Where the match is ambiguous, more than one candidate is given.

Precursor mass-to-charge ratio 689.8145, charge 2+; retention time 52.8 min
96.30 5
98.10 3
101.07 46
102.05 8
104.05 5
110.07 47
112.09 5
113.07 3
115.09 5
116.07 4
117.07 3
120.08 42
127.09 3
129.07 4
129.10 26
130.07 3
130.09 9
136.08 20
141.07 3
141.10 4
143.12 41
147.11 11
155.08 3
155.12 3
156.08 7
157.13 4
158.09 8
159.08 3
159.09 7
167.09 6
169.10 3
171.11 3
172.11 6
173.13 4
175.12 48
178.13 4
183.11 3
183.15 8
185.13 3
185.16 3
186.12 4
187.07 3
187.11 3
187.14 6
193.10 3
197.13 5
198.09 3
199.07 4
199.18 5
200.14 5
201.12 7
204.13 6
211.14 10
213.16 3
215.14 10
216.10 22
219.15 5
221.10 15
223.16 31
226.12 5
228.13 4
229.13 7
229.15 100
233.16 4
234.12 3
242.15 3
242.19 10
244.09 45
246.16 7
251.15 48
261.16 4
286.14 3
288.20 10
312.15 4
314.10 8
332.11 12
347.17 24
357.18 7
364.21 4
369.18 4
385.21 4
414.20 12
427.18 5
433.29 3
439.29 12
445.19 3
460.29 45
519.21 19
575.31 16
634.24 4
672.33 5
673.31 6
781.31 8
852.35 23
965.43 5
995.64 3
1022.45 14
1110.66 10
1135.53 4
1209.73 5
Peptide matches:
- [Carbamidomethyl]-ADLGIAFDGDGDR (confidence 85%)
Mods: carbamidomethylation on the N-terminus; Molecular formula: C57H87N17O23; Theoretical neutral mass: 1377.6161 Da; Intensity explained: 31%; Backbone bonds with an ion: 10 of 12; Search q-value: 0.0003; Source protein: Phosphoglucosamine mutase (glmM, Q8X9L2); Order not fixed by the main ion series: G9-D10, G11-D12
Peak annotations: a(1)+ 101.07; imm R-NH3 112.09; imm F 120.08; b(1)+ 129.07; y(1)-NH3+ 158.09; y(1)+ 175.12; a(2)+ 216.10; internal-GIA 242.15; b(2)+ 244.09; internal-DLG 286.14; y(3)+ 347.17; b(3)+ 357.18; b(4)+ 414.20; y(5)+ 519.21; y(6)+ 634.24; y(7)+ 781.31; y(8)+ 852.35; y(9)+ 965.43; y(10)+ 1022.45; y(11)+ 1135.53

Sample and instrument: This sample is of Escherichia coli origin. Proteins were cut into peptides with trypsin. How were the spectra acquired? On Q Exactive, using HCD.